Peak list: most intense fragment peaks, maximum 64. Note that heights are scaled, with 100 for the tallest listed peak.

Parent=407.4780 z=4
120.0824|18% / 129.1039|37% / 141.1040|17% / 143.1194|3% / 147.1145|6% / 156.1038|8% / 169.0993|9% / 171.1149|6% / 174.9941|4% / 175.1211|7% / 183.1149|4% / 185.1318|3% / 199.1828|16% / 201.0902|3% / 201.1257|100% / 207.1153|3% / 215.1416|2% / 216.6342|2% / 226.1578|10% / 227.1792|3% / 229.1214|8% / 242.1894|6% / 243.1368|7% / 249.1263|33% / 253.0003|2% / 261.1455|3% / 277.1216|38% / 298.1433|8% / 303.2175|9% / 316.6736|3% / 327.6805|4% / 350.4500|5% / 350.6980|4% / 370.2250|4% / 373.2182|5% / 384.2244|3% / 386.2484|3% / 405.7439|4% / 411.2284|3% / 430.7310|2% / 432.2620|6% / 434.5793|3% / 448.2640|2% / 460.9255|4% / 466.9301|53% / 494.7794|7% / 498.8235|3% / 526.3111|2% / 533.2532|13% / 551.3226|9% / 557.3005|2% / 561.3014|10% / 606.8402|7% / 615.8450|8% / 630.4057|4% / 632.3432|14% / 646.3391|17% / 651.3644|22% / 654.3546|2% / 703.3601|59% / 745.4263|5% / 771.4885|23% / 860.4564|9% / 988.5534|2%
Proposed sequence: DIPAELKDLAEEKR (99%)
Formula: C70H119N19O25
Theoretical neutral mass: 1625.8625 Da
Intensity explained: 52%
Cleavages seen: 12 of 13
Precursor neutral mass: 1625.883 Da
Order taken from the database: D1-I2
Peak assignments: 175.1211 is y(1), 303.2175 is y(2), 432.2620 is y(3), 216.6342 is y(3)++, 561.3014 is y(4), 632.3432 is y(5), 316.6736 is y(5)++, 745.4263 is y(6), 373.2182 is y(6)++, 860.4564 is y(7), 430.7310 is y(7)++, 988.5534 is y(8), 494.7794 is y(8)++, 551.3226 is y(9)++, 615.8450 is y(10)++, 651.3644 is y(11)++, 434.5793 is y(11)+++, 466.9301 is y(12)+++, 350.4500 is y(12)++++, 229.1214 is b(2), 384.2244 is b(7)++, 606.8402 is y(10)-H2O++, 201.1257 is a(2), 141.1040 is internal PA-CO, 169.0993 is internal PA, 185.1318 is internal LA, 201.0902 is internal AE, 215.1416 is internal EL-CO, 242.1894 is internal LK, 243.1368 is internal EL, 298.1433 is internal PAE, 411.2284 is internal IPAE, 654.3546 is internal PAELKD, 350.6980 is y(12)++++ isotope

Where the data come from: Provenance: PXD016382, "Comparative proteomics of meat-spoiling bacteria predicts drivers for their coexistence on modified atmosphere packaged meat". Sample conditions: material: bacterial cells; medium: meat simulation medium; time: exponential growth phase. The proteins underwent trypsin digestion. Precursors were fragmented using HCD; instrument: Q Exactive HF-X.